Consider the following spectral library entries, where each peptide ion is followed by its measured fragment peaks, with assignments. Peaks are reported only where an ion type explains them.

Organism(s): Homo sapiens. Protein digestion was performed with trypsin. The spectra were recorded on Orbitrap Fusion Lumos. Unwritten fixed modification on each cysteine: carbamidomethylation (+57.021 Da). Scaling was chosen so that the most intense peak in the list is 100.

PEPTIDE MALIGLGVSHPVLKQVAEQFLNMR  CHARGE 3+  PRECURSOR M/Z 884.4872
175.090 (34) a2
175.118 (19) y1
203.084 (73) b2
316.169 (88) b3
949.008 (28) y16(2+)
1008.487 (59) y8
1027.059 (44) y18(2+)
1083.594 (24) y19(2+)
1107.563 (30) y9
1112.105 (100) y20(2+)
1168.643 (27) y21(2+)
1235.627 (43) y10
1288.743 (21) b13
1672.918 (55) y14
Confidence: 99%

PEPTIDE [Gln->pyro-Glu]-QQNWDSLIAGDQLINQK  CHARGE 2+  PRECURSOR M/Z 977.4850
354.141 (51) b3
389.213 (64) y3
502.299 (29) y4
512.228 (73) a4
540.220 (100) b4
655.241 (49) b5
837.356 (31) b7-H2O
915.485 (42) y8
986.523 (100) y9
1099.625 (38) y10
Confidence: 99%

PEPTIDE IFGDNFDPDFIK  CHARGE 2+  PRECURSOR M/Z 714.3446
129.102 (5) y1-H2O
130.086 (4) y1-NH3
147.112 (12) y1
177.102 (2) FG-CO internal
205.097 (3) FG internal
213.087 (6) DP internal
233.164 (74) a2
260.197 (8) y2
261.159 (18) b2
262.118 (3) NF internal
287.096 (2) GDN internal
318.181 (4) b3
320.124 (6) FGD internal
328.115 (3) DPD internal
360.155 (17) FDP internal
407.265 (12) y3
433.207 (3) b4
434.167 (5) FGDN internal
473.239 (8) PDFI internal
475.178 (4) FDPD internal
522.294 (3) y4
601.334 (3) y5-H2O
619.344 (100) y5
734.370 (21) y6
809.346 (3) b7
881.435 (12) y7
978.455 (3) y8-NH3
995.479 (16) y8
1021.426 (6) b9
1110.507 (12) y9
1149.512 (3) y10-H2O
1167.527 (74) y10
1314.599 (19) y11
Confidence: 99%